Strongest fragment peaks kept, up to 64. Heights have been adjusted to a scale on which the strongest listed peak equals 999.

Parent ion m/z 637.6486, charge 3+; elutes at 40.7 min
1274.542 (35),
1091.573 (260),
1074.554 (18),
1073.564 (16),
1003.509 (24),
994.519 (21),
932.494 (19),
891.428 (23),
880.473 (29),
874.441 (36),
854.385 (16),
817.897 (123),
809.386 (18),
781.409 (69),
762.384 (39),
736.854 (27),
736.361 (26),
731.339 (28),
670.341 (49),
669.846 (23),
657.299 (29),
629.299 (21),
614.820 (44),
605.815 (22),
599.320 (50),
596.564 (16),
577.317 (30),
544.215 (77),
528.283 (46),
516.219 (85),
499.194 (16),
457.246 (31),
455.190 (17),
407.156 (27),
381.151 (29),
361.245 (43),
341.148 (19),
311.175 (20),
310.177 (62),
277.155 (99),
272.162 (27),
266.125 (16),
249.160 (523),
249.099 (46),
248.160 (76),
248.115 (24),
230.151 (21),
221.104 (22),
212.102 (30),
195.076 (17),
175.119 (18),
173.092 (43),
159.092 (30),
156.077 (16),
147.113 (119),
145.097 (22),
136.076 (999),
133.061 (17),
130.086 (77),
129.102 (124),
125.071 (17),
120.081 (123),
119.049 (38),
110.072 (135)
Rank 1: YLYDQHPNVGFTDLTK 0.99
Molecular formula: C88H127N21O27
Precursor error: +1.5 ppm
Matched intensity: 77%
Bonds covered: 12 of 15
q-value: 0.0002
Protein's organism: Verticillium dahliae
Peak identities:
* 136.076 = Imm-Y
* 249.160 = a2
* 1091.573 = y10
* 110.072 = Imm-H
* 129.102 = y1-H2O
* 120.081 = Imm-F
* 817.897 = y14^2+
* 147.113 = y1
* 277.155 = b2
* 130.086 = y1-NH3
* 544.215 = internal YDQH
* 248.160 = y2
* 781.409 = y7
* 670.341 = y12-NH3^2+
* 614.820 = y11^2+
* 361.245 = y3
* 874.441 = y15^2+
* 577.317 = y5
* 212.102 = internal PN
* 381.151 = internal DQH
* 880.473 = y8
* 407.156 = internal YDQ
* 736.361 = y13^2+
* 669.846 = y12-H2O^2+
* 605.815 = y11-H2O^2+
* 994.519 = y9
* 230.151 = y2-H2O
* 1074.554 = y10-NH3
* 809.386 = y14-NH3^2+
* 1073.564 = y10-H2O
* 266.125 = internal QH

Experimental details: Enzyme used for proteolysis: trypsin. Recorded with HCD fragmentation (instrument: Q Exactive).